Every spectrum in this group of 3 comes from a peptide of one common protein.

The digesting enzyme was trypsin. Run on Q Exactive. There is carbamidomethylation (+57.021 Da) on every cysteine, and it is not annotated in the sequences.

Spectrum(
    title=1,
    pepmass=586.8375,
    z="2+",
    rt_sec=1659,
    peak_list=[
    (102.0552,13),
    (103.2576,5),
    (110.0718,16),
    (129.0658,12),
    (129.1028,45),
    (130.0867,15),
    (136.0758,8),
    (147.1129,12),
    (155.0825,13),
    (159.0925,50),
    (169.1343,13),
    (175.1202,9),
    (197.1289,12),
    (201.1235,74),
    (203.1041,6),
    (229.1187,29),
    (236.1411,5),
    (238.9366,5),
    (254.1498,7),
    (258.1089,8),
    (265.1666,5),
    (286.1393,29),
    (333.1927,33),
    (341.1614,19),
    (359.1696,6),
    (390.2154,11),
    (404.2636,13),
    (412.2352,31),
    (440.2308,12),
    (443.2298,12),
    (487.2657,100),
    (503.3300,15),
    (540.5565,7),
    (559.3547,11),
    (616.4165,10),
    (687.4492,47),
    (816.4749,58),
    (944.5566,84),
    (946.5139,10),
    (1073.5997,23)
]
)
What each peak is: 147.1129 y1, 404.2636 y3, 503.3300 y4, 616.4165 y5, 687.4492 y6, 944.5566 y9, 1073.5997 y10, 229.1187 b2, 286.1393 b3, 129.1028 y1-H2O, 130.0867 y1-NH3, 201.1235 a2, 258.1089 internal EGA, 102.0552 imm. E
Shortlist:
1. VEGAEALVTRK 0.99

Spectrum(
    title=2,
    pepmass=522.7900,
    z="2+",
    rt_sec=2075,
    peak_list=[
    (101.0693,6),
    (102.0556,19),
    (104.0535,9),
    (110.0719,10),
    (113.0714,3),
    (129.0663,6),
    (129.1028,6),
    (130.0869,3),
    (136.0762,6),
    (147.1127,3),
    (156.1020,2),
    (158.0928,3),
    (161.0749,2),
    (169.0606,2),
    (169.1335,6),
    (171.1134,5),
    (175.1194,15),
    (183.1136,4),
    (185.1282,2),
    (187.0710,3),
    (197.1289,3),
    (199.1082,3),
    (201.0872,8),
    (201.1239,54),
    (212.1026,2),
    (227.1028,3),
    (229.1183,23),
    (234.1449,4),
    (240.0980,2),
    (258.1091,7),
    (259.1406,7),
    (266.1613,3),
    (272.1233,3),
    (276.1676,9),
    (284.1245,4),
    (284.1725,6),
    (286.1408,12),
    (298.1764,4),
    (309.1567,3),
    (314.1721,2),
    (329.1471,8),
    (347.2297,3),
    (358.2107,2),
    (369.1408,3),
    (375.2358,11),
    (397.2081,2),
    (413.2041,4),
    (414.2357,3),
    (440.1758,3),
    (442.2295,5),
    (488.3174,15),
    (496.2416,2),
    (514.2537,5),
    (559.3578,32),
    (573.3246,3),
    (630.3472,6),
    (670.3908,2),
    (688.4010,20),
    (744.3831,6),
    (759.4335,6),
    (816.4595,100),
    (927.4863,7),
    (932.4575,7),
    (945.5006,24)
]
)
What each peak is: 175.1194 y1, 276.1676 y2, 375.2358 y3, 488.3174 y4, 559.3578 y5, 688.4010 y6, 759.4335 y7, 816.4595 y8, 945.5006 y9, 229.1183 b2, 286.1408 b3, 158.0928 y1-NH3, 259.1406 y2-NH3, 358.2107 y3-NH3, 670.3908 y6-H2O, 927.4863 y9-H2O, 201.1239 a2, 129.0663 internal GA, 169.0606 internal EG-H2O, 185.1282 internal AL, 187.0710 internal EG, 201.0872 internal AE, 240.0980 internal EGA-H2O, 258.1091 internal EGA, 272.1233 internal AEA, 314.1721 internal EAL, 329.1471 internal GAEA, 102.0556 imm. E
Shortlist:
1. VEGAEALVTR 0.99

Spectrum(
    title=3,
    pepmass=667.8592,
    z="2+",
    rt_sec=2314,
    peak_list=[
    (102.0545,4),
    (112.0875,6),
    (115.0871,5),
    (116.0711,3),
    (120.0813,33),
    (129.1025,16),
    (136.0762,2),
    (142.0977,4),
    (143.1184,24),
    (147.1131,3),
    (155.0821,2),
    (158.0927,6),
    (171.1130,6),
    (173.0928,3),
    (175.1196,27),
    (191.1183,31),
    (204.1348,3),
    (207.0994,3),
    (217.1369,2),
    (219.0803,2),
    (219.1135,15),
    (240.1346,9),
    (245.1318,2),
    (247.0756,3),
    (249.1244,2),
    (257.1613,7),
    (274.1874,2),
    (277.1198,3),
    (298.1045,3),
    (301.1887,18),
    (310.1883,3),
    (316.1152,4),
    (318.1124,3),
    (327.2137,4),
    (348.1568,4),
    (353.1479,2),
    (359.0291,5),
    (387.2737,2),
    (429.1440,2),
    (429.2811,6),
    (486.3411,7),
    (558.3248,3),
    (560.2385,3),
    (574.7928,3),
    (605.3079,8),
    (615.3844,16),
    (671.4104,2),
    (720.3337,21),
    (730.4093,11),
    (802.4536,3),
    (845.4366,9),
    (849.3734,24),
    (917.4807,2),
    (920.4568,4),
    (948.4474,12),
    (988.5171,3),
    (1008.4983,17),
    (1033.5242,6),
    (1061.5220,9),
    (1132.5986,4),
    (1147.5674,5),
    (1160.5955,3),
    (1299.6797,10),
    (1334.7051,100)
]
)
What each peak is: 175.1196 y1, 274.1874 y2, 387.2737 y3, 486.3411 y4, 615.3844 y5, 730.4093 y6, 845.4366 y7, 1008.4983 y8, 171.1130 b2, 327.2137 b3, 605.3079 b5, 720.3337 b6, 849.3734 b7, 948.4474 b8, 1061.5220 b9, 1160.5955 b10, 158.0927 y1-NH3, 257.1613 y2-NH3, 1147.5674 y9-NH3, 310.1883 b3-NH3, 143.1184 a2, 1132.5986 a10, 1334.7051 precursor, 102.0545 imm. E, 112.0875 imm. R-NH3, 136.0762 imm. Y
Shortlist:
1. GIRYDDEVIVR 0.99
Probably mixed in: AFEADMLEKPGK [z=2] - 147.1131 y1, 204.1348 y2, 219.1135 b2, 301.1887 y3, 348.1568 b3, 429.2811 y4, 558.3248 y5, 671.4104 y6, 802.4536 y7, 917.4807 y8, 988.5171 y9

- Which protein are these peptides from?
  Large ribosomal subunit protein uL6 (rplF, A0A0B7H039, Treponema phagedenis).

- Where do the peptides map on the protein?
  VEGAEALVTR (45-54), VEGAEALVTRK (45-55), GIRYDDEVIVR (161-171).

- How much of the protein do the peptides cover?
  The peptides cover 22 of the 179 residues, i.e. 12%.